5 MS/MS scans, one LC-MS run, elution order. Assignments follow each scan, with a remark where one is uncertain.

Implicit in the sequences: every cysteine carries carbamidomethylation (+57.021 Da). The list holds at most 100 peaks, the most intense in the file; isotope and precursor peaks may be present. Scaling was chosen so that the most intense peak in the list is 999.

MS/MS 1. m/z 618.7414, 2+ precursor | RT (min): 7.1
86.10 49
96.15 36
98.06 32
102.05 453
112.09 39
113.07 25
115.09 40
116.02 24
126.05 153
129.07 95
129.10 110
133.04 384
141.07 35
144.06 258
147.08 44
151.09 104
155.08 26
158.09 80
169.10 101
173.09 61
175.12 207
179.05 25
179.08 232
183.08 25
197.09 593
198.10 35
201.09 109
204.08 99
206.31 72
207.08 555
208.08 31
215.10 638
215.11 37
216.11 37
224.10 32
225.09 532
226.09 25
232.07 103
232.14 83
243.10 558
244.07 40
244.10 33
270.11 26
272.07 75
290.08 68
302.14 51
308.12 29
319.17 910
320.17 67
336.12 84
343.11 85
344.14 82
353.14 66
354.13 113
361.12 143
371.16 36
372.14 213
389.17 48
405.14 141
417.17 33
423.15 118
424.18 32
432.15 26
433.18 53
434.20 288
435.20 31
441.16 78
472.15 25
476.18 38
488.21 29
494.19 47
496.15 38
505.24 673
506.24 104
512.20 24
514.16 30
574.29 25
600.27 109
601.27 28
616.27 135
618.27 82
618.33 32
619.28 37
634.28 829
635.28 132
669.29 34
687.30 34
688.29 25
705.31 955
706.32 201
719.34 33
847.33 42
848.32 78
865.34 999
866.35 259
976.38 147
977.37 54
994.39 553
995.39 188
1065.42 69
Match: [Acetyl]-EAECAEADSGR, 85%
Mass error: -3.4 ppm | Cleavages seen: 10 of 10 | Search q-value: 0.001
Interpreted peaks: y1 = 175.12, y2 = 232.14, y3 = 319.17, y4 = 434.20, y5 = 505.24, y6 = 634.28, y7 = 705.31, y8 = 865.34, y8(2+) = 433.18, y9 = 994.39, y10 = 1065.42, b2 = 243.10, b3 = 372.14, y1-NH3 = 158.09, y2-NH3 = 215.11, y3-NH3 = 302.14, y4-NH3 = 417.17, y5-NH3 = 488.21, y6-H2O = 616.27, y7-H2O = 687.30, y7-NH3 = 688.29, y8-H2O = 847.33, y8-NH3 = 848.32, y9-H2O = 976.38, b2-H2O = 225.09, b3-H2O = 354.13, b4-H2O = 514.16, a1 = 144.06, a2 = 215.10, a3 = 344.14, AE-CO internal = 173.09, AE-H2O internal = 183.08, AE internal = 201.09, CA-CO internal = 204.08, CA internal = 232.07, EC-H2O internal = 272.07, EC internal = 290.08, AEC-H2O internal = 343.11, AEC internal = 361.12, AECA internal = 432.15, Imm-E = 102.05, Imm-R-NH3 = 112.09, Imm-C(cam) = 133.04, a2 M+1 = 216.11, b2-H2O M+1 = 226.09, b2 M+1 = 244.10, y3 M+1 = 320.17, y4 M+1 = 435.20, y5 M+1 = 506.24, y6 M+1 = 635.28, y7 M+1 = 706.32, y8 M+1 = 866.35, y9-H2O M+1 = 977.37, y9 M+1 = 995.39

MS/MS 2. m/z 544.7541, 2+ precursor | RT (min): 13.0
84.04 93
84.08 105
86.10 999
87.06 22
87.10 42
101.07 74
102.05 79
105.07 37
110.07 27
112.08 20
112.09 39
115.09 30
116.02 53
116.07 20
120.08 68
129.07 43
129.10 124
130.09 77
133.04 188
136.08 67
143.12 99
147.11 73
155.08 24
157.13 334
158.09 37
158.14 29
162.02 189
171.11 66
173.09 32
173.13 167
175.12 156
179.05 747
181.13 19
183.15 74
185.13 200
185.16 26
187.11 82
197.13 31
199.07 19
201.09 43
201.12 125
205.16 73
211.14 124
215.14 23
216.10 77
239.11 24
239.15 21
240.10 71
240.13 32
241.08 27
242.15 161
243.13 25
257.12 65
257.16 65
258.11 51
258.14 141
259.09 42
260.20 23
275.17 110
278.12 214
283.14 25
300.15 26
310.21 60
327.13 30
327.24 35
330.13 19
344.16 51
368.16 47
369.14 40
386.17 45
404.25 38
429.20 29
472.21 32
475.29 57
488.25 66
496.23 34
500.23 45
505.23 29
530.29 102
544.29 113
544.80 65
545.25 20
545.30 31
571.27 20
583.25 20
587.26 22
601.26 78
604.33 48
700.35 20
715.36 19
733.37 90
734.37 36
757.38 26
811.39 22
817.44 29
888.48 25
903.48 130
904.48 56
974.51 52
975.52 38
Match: SQQQEPLVC, 99%
Mass error: -2.9 ppm | Cleavages seen: 6 of 8 | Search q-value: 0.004 | Cleavage: one end was not made by the enzyme
Interpreted peaks: y1 = 179.05, y2 = 278.12, y4 = 488.25, b2 = 216.10, b3 = 344.16, b4 = 472.21, b5 = 601.26, b7 = 811.39, b2-NH3 = 199.07, b3-NH3 = 327.13, b5-H2O = 583.25, PLV internal = 310.21, QQE-H2O internal = 368.16, QQE internal = 386.17, Imm-E-H2O = 84.04, Imm-L/I = 86.10, Imm-Q = 101.07, Imm-E = 102.05, Imm-C(cam) = 133.04, Imm-L/I M+1 = 87.10

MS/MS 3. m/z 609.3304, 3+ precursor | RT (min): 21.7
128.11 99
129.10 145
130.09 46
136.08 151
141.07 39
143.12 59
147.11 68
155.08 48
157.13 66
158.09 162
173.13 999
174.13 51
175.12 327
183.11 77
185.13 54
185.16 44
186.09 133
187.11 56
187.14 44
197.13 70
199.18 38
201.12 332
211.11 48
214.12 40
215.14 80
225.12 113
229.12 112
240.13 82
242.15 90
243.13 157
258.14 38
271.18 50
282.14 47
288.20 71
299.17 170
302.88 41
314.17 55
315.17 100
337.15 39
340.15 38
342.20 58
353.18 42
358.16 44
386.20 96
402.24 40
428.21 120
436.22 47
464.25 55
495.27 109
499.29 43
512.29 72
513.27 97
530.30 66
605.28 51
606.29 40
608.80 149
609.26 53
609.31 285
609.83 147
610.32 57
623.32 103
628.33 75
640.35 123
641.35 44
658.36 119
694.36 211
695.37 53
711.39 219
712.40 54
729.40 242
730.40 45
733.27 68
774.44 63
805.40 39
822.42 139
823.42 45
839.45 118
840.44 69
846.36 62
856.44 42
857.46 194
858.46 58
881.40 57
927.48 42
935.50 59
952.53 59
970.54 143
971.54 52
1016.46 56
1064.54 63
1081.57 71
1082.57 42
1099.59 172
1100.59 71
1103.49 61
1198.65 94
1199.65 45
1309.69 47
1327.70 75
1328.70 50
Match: TVNALEVELQAQQNLR, 75%
Interpreted peaks: y1 = 175.12, y2 = 288.20, y3 = 402.24, y4 = 530.30, y5 = 658.36, y6 = 729.40, y7 = 857.46, y8 = 970.54, y9 = 1099.59, y10 = 1198.65, y11 = 1327.70, b2 = 201.12, b3 = 315.17, b4 = 386.20, b5 = 499.29, b6 = 628.33, b8 = 856.44, y1-NH3 = 158.09, y2-NH3 = 271.18, y4-H2O = 512.29, y4-NH3 = 513.27, y9-H2O = 1081.57, y11-H2O = 1309.69, b2-H2O = 183.11, a2 = 173.13, AL-CO internal = 157.13, AL internal = 185.13, NA internal = 186.09, EV-H2O internal = 211.11, VN internal = 214.12, LE-CO internal = 215.14, LE-H2O internal = 225.12, EV internal = 229.12, LQ internal = 242.15, LE internal = 243.13, NAL internal = 299.17, ALE internal = 314.17, EVE-H2O internal = 340.15, LEV internal = 342.20, EVE internal = 358.16, NALE internal = 428.21, a2 M+1 = 174.13, y6 M+1 = 730.40, y7 M+1 = 858.46, y8 M+1 = 971.54, y9-H2O M+1 = 1082.57, y9 M+1 = 1100.59, y10 M+1 = 1199.65, y11 M+1 = 1328.70

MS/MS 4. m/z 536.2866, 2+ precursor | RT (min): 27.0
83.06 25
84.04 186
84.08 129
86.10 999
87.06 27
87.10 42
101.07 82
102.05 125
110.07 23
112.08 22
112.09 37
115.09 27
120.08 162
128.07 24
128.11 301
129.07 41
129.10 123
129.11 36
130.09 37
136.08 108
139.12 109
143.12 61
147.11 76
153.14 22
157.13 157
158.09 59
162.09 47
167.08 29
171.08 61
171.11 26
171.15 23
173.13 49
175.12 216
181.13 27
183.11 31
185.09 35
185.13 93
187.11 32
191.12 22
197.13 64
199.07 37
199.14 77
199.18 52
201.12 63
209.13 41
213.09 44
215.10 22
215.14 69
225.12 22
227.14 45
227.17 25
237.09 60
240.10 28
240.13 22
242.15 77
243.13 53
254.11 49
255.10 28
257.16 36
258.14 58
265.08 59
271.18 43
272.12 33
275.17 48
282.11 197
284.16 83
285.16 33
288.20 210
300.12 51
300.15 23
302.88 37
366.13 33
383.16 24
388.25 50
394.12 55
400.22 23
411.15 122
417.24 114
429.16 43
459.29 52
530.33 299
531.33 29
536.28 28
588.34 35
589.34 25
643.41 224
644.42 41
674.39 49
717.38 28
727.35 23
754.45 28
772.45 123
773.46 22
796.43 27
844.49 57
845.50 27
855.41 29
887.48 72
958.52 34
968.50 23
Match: [Acetyl]-AGEELIELR, 85%
Mass error: -2.0 ppm | Cleavages seen: 8 of 8 | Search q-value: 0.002
Interpreted peaks: y1 = 175.12, y2 = 288.20, y3 = 417.24, y4 = 530.33, y5 = 643.41, y6 = 772.45, y8 = 958.52, b2 = 171.08, b3 = 300.12, b4 = 429.16, y1-NH3 = 158.09, y2-NH3 = 271.18, y3-NH3 = 400.22, y6-H2O = 754.45, b3-H2O = 282.11, b4-H2O = 411.15, a3 = 272.12, parent(2+) = 536.28, LI-CO internal = 199.18, EL-CO internal = 215.14, EL-H2O internal = 225.12, LI internal = 227.17, EL internal = 243.13, Imm-E-H2O = 84.04, Imm-L/I = 86.10, Imm-E = 102.05, Imm-R-NH3 = 112.09, Imm-L/I M+1 = 87.10, y4 M+1 = 531.33, y5 M+1 = 644.42, y6 M+1 = 773.46

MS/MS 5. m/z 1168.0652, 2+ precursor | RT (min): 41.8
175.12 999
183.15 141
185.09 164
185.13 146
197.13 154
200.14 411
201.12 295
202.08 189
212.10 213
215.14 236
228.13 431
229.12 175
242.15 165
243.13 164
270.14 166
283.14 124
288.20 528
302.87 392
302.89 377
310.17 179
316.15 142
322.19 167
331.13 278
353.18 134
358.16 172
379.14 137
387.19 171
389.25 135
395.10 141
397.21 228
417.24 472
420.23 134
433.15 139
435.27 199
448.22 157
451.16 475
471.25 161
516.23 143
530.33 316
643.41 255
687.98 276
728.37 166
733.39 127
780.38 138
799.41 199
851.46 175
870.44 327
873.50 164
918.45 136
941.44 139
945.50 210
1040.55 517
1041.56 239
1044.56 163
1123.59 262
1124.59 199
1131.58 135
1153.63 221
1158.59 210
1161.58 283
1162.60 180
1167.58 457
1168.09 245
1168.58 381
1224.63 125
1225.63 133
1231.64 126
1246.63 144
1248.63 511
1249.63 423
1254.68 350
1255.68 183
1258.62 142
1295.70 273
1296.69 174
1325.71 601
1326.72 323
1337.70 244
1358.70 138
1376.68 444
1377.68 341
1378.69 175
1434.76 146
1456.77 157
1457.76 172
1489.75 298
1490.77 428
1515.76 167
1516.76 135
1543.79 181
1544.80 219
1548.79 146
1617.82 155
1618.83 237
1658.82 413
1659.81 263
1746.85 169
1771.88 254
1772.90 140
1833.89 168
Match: QVVSSSEQLQSCQTEIIELR via the M+1 peak, 50% or Q[Deamidated]VVSSSEQLQSCQTEIIELR, 30%
Interpreted peaks (top candidate): y1 = 175.12, y2 = 288.20, y3 = 417.24, y4 = 530.33, y5 = 643.41, y7 = 873.50, y9 = 1161.58, y10 = 1248.63, y11 = 1376.68, y12 = 1489.75, y13 = 1617.82, y14 = 1746.85, y15 = 1833.89, b2 = 228.13, b3-NH3 = 310.17, b4-NH3 = 397.21, b9-NH3 = 941.44, a2 = 200.14, parent(2+) = 1167.58, y9 M+1 = 1162.60, parent(2+) M+1 = 1168.09, y10 M+1 = 1249.63, y11 M+1 = 1377.68, y11 M+2 = 1378.69, y13 M+1 = 1618.83

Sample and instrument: The sample comes from Mus musculus. Sample details: genotype: wild type; treatment: anti-MCCA antibody pull-down. The digesting enzyme was trypsin. Note that the data were acquired on Q Exactive with HCD fragmentation.